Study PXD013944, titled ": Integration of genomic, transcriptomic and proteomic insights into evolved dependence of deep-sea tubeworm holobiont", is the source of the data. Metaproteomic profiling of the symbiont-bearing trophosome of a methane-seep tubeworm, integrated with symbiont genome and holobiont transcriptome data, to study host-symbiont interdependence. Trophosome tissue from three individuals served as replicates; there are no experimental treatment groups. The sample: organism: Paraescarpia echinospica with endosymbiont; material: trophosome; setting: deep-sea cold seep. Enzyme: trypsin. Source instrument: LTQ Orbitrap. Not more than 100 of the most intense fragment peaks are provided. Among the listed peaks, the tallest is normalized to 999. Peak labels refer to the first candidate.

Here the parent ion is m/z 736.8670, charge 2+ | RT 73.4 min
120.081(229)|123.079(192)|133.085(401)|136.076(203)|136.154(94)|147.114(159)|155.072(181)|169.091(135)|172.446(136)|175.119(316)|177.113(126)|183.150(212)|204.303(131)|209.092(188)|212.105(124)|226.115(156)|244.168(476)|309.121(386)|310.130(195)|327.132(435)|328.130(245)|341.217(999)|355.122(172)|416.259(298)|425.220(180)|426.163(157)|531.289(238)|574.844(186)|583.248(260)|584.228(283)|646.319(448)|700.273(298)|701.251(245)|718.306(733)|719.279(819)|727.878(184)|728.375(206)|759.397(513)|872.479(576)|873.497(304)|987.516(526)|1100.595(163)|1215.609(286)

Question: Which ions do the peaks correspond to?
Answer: {"y1 +R": 175.119, "y4 +VAA": 416.259, "y5 +D": 531.289, "y6 +N(+0.98)": 646.319, "y7 +L": 759.397, "y8 +L": 872.479, "y9 +D": 987.516, "y10 +L": 1100.595, "y11 +D": 1215.609, "b3-H2O": 355.122, "b5-NH3": 584.228}

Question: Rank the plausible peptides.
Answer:
* QEDLDLLN(+0.98)DVAAR (99%)